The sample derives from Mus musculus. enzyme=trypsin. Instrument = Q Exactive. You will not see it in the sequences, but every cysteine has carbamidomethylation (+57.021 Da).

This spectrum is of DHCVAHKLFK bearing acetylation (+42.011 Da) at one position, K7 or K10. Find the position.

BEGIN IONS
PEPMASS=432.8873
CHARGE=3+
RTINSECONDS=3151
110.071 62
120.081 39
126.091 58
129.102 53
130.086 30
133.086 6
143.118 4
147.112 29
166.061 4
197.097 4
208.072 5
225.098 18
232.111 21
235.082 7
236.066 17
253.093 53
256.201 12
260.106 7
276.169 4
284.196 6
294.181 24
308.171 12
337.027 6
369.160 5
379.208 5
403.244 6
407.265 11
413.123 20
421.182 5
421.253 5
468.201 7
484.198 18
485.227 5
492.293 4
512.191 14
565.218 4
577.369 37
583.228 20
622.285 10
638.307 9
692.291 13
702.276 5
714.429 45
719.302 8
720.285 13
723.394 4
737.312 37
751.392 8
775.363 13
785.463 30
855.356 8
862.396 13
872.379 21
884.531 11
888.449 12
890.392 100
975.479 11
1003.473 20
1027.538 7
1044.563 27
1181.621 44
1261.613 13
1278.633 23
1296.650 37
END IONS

Site assignment: K7 (DHCVAHK(ac)LFK). Compatible with y1 at 147.112, y2 at 294.181 and b7 at 890.392: K7. Not compatible: K10.

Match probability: 0.99
Identified fragments: Imm-H at 110.07, Imm-F at 120.08, Imm-K(ac)-17 at 126.09, y1-18 at 129.10, y1-17 at 130.09, Imm-K(ac) at 143.12, y1 at 147.11, a2 at 225.10, int. CV-28 at 232.11, b2-18 at 235.08, b2 at 253.09, int. K(ac)L-28 at 256.20, int. CV at 260.11, y2-18 at 276.17, int. K(ac)L at 284.20, y2 at 294.18, int. HK(ac) at 308.17, int. AHK(ac) at 379.21, y3 at 407.27, b3 at 413.12, int. HK(ac)L at 421.25, int. HCVA at 468.20, a4 at 484.20, int. AHK(ac)L at 492.29, b4 at 512.19, b5-18 at 565.22, y4 at 577.37, b5 at 583.23, a6 at 692.29, b6-18 at 702.28, y5 at 714.43, b6 at 720.29, y6 at 785.46, a7 at 862.40, b7-18 at 872.38, y7 at 884.53, b7 at 890.39, a8 at 975.48, b8 at 1003.47, y8-17 at 1027.54, y8 at 1044.56, y9 at 1181.62, precursor at 1296.65